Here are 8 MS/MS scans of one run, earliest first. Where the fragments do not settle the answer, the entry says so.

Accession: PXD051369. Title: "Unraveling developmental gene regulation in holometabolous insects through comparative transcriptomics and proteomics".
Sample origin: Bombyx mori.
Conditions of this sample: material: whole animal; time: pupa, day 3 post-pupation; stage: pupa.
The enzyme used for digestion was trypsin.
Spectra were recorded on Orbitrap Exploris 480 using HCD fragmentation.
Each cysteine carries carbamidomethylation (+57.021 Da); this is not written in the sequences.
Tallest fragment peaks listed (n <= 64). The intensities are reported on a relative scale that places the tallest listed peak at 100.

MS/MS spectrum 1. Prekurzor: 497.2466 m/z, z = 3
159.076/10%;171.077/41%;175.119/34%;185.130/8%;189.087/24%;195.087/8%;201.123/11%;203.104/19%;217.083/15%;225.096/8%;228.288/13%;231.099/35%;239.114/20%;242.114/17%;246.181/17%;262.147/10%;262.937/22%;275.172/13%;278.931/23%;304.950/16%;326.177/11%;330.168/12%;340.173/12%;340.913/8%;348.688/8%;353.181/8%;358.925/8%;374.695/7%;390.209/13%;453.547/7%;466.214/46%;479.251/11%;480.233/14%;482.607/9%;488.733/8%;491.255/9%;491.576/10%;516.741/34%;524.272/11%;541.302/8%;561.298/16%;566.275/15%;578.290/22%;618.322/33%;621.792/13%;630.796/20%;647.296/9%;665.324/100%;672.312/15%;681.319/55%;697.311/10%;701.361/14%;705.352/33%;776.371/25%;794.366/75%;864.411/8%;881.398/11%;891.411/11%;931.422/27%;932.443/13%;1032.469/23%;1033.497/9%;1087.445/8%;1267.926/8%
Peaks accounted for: 175.119 -> y1, 262.147 -> y2, 390.209 -> y3, 491.255 -> y4, 578.290 -> y5, 665.324 -> y6, 794.366 -> y7, 931.422 -> y8, 466.214 -> y8²⁺, 1032.469 -> y9, 516.741 -> y9²⁺, 566.275 -> y10²⁺, 630.796 -> y11²⁺, 681.319 -> y12²⁺, 348.688 -> b6²⁺, 621.792 -> y11-H2O²⁺, 672.312 -> y12-H2O²⁺, 541.302 -> b5-H2O, 340.173 -> b6-NH3²⁺, 491.576 -> precursor-NH3³⁺, 171.077 -> int. ST-H2O, 189.087 -> int. ST, 201.123 -> int. VT, 203.104 -> int. TE-CO, 217.083 -> int. ES, 231.099 -> int. TE, 239.114 -> int. TH, 330.168 -> int. TEV
Best hit: KTEVTHESSTQSR
Confidence: 0.99
Runners-up: -
PTMs: none
Molecular formula: C59H100N20O25
Error: +0.8 ppm
Backbone bonds with an ion: 12 of 12
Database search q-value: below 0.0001

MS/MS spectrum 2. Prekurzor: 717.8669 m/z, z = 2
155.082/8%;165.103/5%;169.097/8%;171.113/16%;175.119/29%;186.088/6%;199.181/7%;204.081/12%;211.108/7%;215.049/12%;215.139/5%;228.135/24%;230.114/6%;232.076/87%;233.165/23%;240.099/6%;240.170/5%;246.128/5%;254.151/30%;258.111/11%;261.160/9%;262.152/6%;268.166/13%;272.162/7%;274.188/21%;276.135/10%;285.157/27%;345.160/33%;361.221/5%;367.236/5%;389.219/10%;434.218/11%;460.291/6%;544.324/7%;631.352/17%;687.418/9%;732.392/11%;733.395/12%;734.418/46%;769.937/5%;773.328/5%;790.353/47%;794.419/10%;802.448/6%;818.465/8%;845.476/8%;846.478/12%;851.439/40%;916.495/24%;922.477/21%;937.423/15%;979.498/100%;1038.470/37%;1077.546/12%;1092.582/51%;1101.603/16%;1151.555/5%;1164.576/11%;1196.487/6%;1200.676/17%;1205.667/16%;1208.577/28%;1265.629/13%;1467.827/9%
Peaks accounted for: 175.119 -> y1, 274.188 -> y2, 389.219 -> y3, 732.392 -> y6, 845.476 -> y7, 171.113 -> b2, 272.162 -> b3, 254.151 -> b3-H2O
Best hit: AVTSCALTLEDVR
Confidence: 0.99
Runners-up: -
PTMs: only the fixed ones
Molecular formula: C59H103N17O22S
Error: +0.6 ppm
Backbone bonds with an ion: 7 of 12
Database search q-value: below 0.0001

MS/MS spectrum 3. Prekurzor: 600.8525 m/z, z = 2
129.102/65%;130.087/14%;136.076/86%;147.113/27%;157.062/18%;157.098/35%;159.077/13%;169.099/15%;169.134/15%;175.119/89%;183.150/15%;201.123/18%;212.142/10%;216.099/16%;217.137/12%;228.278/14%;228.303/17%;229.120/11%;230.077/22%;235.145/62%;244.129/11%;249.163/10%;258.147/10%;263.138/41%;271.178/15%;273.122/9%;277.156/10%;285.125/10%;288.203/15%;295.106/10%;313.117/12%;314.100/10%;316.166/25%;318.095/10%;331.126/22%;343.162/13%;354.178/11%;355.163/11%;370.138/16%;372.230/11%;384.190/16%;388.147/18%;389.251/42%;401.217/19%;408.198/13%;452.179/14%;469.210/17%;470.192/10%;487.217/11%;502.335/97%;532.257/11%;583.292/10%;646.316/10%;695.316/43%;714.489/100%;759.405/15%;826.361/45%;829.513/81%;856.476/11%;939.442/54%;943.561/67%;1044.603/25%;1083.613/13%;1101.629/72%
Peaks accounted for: 175.119 -> y1, 288.203 -> y2, 389.251 -> y3, 502.335 -> y4, 714.489 -> y6, 829.513 -> y7, 943.561 -> y8, 1044.603 -> y9, 1101.629 -> y10, 157.098 -> b2, 258.147 -> b3, 487.217 -> b5, 271.178 -> y2-NH3, 1083.613 -> y10-H2O, 354.178 -> b4-H2O, 355.163 -> b4-NH3, 469.210 -> b5-H2O, 470.192 -> b5-NH3, 129.102 -> a2, 159.077 -> int. GT, 201.123 -> int. DI-CO, 216.099 -> int. TN, 229.120 -> int. DI, 230.077 -> int. ND, 273.122 -> int. GTN, 313.117 -> int. TND-H2O, 331.126 -> int. TND, 343.162 -> int. NDI, 388.147 -> int. GTND
Best hit: VGTNDIVLTLR
Confidence: 0.99
Runners-up: -
PTMs: none
Molecular formula: C52H93N15O17
Error: +2.5 ppm
Backbone bonds with an ion: 9 of 10
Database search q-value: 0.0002
Likely interfering peptide: VYLMYMPER (2+, m/z 601.29): 263.138 -> b2, 401.217 -> y3, 532.257 -> y4, 695.316 -> y5, 826.361 -> y6, 939.442 -> y7

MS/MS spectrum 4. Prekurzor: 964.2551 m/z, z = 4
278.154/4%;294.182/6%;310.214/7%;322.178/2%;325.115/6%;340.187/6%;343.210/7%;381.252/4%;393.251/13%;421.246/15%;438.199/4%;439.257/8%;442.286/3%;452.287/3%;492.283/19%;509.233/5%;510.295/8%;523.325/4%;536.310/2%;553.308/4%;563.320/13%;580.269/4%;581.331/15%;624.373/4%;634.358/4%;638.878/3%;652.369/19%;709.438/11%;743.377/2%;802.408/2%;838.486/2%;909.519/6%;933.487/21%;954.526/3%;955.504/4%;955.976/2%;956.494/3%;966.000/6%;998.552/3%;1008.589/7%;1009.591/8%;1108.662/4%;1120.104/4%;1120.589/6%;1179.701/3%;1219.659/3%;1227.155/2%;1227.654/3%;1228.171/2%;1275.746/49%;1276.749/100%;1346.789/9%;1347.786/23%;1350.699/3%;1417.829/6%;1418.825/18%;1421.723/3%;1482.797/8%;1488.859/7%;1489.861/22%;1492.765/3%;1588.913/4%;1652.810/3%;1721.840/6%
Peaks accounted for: 802.408 -> y6, 1482.797 -> y12, 998.552 -> y17²⁺, 1120.104 -> y19²⁺, 1227.155 -> y21²⁺, 954.526 -> b9, 743.377 -> b14-NH3²⁺, 1227.654 -> y21²⁺ M+1
Best hit: ACGVSRPIISCSITINEGSQLKPQIQTIQQEIER
Confidence: 0.60
Runners-up: other (0.40)
Likely interfering peptide: EPLVAAAPAVVAEPAVVPAR (2+, m/z 964.06): 340.187 -> b3, 343.210 -> y3, 439.257 -> b4, 510.295 -> b5, 581.331 -> b6, 652.369 -> b7, 709.438 -> y7, 838.486 -> y8, 909.519 -> y9, 1008.589 -> y10, 1275.746 -> y13, 1346.789 -> y14, 1417.829 -> y15, 1488.859 -> y16

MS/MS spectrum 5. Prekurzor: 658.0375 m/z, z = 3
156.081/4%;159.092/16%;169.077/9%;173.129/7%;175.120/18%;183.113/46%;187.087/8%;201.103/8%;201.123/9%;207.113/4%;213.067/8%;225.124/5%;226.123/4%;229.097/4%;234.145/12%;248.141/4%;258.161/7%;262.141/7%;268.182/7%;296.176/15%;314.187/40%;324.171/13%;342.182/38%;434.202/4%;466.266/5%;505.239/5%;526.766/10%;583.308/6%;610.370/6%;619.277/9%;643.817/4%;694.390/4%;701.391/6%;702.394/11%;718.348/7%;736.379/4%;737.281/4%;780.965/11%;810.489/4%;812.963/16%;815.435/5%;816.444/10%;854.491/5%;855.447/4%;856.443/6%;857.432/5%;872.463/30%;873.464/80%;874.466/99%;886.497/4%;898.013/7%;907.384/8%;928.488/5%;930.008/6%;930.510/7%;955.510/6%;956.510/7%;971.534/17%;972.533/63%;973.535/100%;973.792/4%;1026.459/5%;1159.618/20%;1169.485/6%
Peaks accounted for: 234.145 -> y2, 466.266 -> y8²⁺, 812.963 -> y14²⁺, 886.497 -> y15²⁺, 930.008 -> y16²⁺, 201.123 -> b2, 702.394 -> b6, 928.488 -> b8, 854.491 -> y15-CH4SO²⁺, 898.013 -> y16-CH4SO²⁺, 183.113 -> b2-H2O, 173.129 -> a2, 930.510 -> y16²⁺ M+1
Best hit: ISFPTRPELPNM(ox)LLISK
Confidence: 0.90
Runners-up: -
PTMs: oxidation on M12
Molecular formula: C90H150N22O25S
Error: +2.2 ppm
Backbone bonds with an ion: 7 of 16
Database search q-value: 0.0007

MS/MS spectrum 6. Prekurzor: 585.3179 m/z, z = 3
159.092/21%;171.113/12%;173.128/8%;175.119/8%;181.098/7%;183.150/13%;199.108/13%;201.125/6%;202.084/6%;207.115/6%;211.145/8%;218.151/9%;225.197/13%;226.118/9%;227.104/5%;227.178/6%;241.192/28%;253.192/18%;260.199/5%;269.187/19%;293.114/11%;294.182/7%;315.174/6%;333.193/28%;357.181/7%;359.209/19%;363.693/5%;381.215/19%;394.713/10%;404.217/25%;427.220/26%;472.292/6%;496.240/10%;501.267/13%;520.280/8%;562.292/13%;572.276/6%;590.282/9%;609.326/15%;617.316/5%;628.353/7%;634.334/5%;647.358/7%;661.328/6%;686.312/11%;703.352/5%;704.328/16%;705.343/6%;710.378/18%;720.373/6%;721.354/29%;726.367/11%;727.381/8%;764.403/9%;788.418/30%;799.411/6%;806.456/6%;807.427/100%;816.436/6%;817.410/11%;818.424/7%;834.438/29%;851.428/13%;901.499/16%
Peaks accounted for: 218.151 -> y2, 381.215 -> y3, 496.240 -> y4, 609.326 -> y5, 710.378 -> y6, 807.427 -> y7, 404.217 -> y7²⁺, 520.280 -> b4, 721.354 -> b6, 834.438 -> b7, 201.125 -> y2-NH3, 226.118 -> b2-H2O, 227.104 -> b2-NH3, 590.282 -> b5-NH3, 704.328 -> b6-NH3, 817.410 -> b7-NH3, 427.220 -> int. PTLD
Best hit: DKYLSNLLPTLDYAK
Confidence: 0.99
Runners-up: -
PTMs: none
Molecular formula: C81H128N18O25
Error: +1.2 ppm
Backbone bonds with an ion: 9 of 14
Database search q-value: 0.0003

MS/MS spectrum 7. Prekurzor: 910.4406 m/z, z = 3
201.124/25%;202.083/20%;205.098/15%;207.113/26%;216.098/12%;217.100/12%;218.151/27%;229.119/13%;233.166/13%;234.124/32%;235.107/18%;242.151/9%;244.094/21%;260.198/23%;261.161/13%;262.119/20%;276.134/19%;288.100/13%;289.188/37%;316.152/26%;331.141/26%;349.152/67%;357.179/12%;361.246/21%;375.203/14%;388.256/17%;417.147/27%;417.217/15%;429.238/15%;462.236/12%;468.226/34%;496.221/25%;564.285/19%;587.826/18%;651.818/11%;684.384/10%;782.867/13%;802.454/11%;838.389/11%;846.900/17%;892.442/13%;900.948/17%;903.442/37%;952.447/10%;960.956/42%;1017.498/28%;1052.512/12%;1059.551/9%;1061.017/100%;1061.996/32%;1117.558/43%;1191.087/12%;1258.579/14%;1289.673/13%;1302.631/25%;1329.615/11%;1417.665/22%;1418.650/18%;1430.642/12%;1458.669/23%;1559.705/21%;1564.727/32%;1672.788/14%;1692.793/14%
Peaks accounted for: 218.151 -> y2, 289.188 -> y3, 388.256 -> y4, 802.454 -> y7, 1059.551 -> y9, 1302.631 -> y11, 651.818 -> y11²⁺, 1417.665 -> y12, 1564.727 -> y13, 782.867 -> y13²⁺, 1692.793 -> y14, 846.900 -> y14²⁺, 903.442 -> y15²⁺, 960.956 -> y16²⁺, 1017.498 -> y17²⁺, 1061.017 -> y18²⁺, 1117.558 -> y19²⁺, 1191.087 -> y20²⁺, 235.107 -> b2, 349.152 -> b3, 496.221 -> b4, 201.124 -> y2-NH3, 838.389 -> y14-NH3²⁺, 952.447 -> y16-NH3²⁺, 1052.512 -> y18-NH3²⁺, 217.100 -> b2-H2O, 331.141 -> b3-H2O, 207.113 -> a2, 468.226 -> a4, 202.083 -> int. SN, 216.098 -> int. NE-CO, 229.119 -> int. ID, 233.166 -> int. FL-CO, 234.124 -> int. NF-CO, 242.151 -> int. LQ, 244.094 -> int. NE, 261.161 -> int. FL, 262.119 -> int. NF, 276.134 -> int. QF, 316.152 -> int. SID, 357.179 -> int. DLQ, 375.203 -> int. NFL, 429.238 -> int. LSID, 462.236 -> int. SNFL
Best hit: FSNFLSIDLQFDNEQEREEVAAK
Confidence: 0.99
Runners-up: -
PTMs: none
Molecular formula: C120H181N31O42
Error: +0.7 ppm
Backbone bonds with an ion: 16 of 22
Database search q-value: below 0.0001

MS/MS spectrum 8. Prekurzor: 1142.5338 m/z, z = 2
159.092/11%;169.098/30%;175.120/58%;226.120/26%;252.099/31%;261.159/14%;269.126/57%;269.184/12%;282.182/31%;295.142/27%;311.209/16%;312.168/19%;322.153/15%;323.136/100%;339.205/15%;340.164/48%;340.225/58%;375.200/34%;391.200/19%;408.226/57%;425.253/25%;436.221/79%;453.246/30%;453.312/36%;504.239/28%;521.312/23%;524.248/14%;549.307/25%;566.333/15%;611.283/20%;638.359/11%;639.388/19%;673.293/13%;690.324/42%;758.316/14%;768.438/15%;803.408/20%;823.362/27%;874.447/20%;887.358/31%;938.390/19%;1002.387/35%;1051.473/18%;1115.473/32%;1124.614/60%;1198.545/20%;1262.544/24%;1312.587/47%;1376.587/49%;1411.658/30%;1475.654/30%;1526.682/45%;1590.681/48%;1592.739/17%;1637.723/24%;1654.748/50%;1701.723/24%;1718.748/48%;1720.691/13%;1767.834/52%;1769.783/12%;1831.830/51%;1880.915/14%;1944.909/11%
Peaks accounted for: 175.120 -> y1, 524.248 -> y4, 611.283 -> y5, 758.316 -> y6, 887.358 -> y7, 1002.387 -> y8, 1115.473 -> y9, 1262.544 -> y10, 1376.587 -> y11, 1475.654 -> y12, 1590.681 -> y13, 1718.748 -> y14, 1831.830 -> y15, 1944.909 -> y16, 269.126 -> b3, 340.164 -> b4, 453.246 -> b5, 566.333 -> b6, 823.362 -> y7-CH4SO, 938.390 -> y8-CH4SO, 1051.473 -> y9-CH4SO, 1198.545 -> y10-CH4SO, 1312.587 -> y11-CH4SO, 1411.658 -> y12-CH4SO, 1526.682 -> y13-CH4SO, 1654.748 -> y14-CH4SO, 1701.723 -> y14-NH3, 1767.834 -> y15-CH4SO, 1880.915 -> y16-CH4SO, 252.099 -> b3-NH3, 322.153 -> b4-H2O, 323.136 -> b4-NH3, 436.221 -> b5-NH3, 549.307 -> b6-NH3, 312.168 -> a4, 425.253 -> a5, 169.098 -> int. PA, 226.120 -> int. GPA, 261.159 -> int. FL, 282.182 -> int. PAL, 339.205 -> int. GPAL
Best hit: NGPALLQDVNFLDEM(ox)SSFDR
Confidence: 0.99
Runners-up: -
PTMs: oxidation on M15
Molecular formula: C98H150N26O35S
Error: +2.3 ppm
Backbone bonds with an ion: 15 of 19
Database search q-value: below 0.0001